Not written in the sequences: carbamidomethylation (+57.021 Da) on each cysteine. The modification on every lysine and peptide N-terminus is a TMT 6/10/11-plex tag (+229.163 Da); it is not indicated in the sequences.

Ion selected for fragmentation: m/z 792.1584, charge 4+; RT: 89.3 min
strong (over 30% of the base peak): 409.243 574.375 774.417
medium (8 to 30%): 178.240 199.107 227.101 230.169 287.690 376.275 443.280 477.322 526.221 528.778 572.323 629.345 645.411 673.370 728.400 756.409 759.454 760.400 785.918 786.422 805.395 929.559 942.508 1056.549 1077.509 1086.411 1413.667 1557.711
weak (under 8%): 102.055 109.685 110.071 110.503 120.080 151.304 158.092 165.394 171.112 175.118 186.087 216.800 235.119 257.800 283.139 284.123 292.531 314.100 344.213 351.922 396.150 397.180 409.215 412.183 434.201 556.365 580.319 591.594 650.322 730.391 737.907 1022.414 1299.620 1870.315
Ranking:
1. NVETTPANNEGGPEQGPSVEGLNAPTK (confident)
Elemental formula: C128[13C]8H219N35[15N]2O49; Precursor mass error: +1.7 ppm; Order not shown by the fragments: P6-A7, N9-G12, P13-E20, G21-L22
Explained peaks: {"imm(E)": 102.055, "int. AN-CO": 158.092, "int. GL": 171.112, "int. AN": 186.087, "int. TP": 199.107, "int. PE": 227.101, "cleaved tag": 230.169, "int. PAN": 283.139, "int. GPE": 284.123, "y3++": 287.690, "b1": 344.213, "y1": 376.275, "int. PANN": 397.180, "int. GPEQ": 412.183, "b2": 443.280, "y2": 477.322, "int. PANNE": 526.221, "y3-H2O": 556.365, "b3": 572.323, "y3": 574.375, "y4": 645.411, "b4": 673.370, "b5-H2O": 756.409, "y5": 759.454, "b5": 774.417, "y7": 929.559, "b7": 942.508, "b8": 1056.549, "b12": 1413.667}

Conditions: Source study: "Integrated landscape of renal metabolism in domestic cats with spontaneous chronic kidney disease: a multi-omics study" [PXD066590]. Material from Felis catus was analysed. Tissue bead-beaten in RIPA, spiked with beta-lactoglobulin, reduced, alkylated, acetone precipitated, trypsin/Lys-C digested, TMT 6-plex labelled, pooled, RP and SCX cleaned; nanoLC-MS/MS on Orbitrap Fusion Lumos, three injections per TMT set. Conditions of this sample: material: kidney cortex. Protease: trypsin. Source instrument: Orbitrap Fusion Lumos.